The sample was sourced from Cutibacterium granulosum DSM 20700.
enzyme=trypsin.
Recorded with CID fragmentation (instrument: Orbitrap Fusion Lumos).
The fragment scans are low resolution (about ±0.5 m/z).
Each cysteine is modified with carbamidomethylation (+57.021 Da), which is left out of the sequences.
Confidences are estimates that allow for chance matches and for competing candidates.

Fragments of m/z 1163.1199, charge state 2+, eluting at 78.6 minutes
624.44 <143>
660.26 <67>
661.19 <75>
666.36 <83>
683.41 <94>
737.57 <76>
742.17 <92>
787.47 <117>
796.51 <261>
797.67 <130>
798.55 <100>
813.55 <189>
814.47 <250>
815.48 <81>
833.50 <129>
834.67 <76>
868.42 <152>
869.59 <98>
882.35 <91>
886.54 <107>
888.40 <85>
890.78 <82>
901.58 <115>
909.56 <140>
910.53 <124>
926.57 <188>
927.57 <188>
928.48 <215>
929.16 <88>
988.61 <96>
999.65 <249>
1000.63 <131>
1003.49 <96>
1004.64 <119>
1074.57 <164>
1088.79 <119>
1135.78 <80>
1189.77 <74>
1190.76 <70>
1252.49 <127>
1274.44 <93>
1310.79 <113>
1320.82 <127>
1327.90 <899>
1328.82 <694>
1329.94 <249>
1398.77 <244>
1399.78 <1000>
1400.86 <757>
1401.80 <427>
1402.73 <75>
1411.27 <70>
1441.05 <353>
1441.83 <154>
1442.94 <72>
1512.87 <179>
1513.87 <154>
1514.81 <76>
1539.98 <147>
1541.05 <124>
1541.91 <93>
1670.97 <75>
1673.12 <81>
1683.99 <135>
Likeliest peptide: EALDLTGLLPSQ(+0.98)VVDIEDQLR, probability 45%; or EALDLTGLLPSQVVDIEDQ(+0.98)LR, probability 5%
The doubt is over which residue is modified.
Precursor neutral mass: 2324.225 Da
Assigned peaks (best match):
624.44 <143> ?
660.26 <67> y5+
661.19 <75> ?
666.36 <83> ?
683.41 <94> ?
737.57 <76> ?
742.17 <92> ?
787.47 <117> ?
796.51 <261> ?
797.67 <130> ?
798.55 <100> ?
813.55 <189> b8+
814.47 <250> ?
815.48 <81> ?
833.50 <129> ?
834.67 <76> ?
868.42 <152> ?
869.59 <98> ?
882.35 <91> ?
886.54 <107> ?
888.40 <85> y7+
890.78 <82> ?
901.58 <115> ?
909.56 <140> ?
910.53 <124> ?
926.57 <188> b9+
927.57 <188> ?
928.48 <215> ?
929.16 <88> ?
988.61 <96> ?
999.65 <249> ?
1000.63 <131> ?
1003.49 <96> ?
1004.64 <119> ?
1074.57 <164> ?
1088.79 <119> ?
1135.78 <80> ?
1189.77 <74> ?
1190.76 <70> ?
1252.49 <127> ?
1274.44 <93> ?
1310.79 <113> ?
1320.82 <127> b13-H2O+
1327.90 <899> ?
1328.82 <694> ?
1329.94 <249> ?
1398.77 <244> ?
1399.78 <1000> y12+
1400.86 <757> y12+ 13C
1401.80 <427> ?
1402.73 <75> ?
1411.27 <70> ?
1441.05 <353> ?
1441.83 <154> ?
1442.94 <72> ?
1512.87 <179> y13+
1513.87 <154> y13+ 13C
1514.81 <76> ?
1539.98 <147> ?
1541.05 <124> ?
1541.91 <93> ?
1670.97 <75> ?
1673.12 <81> ?
1683.99 <135> ?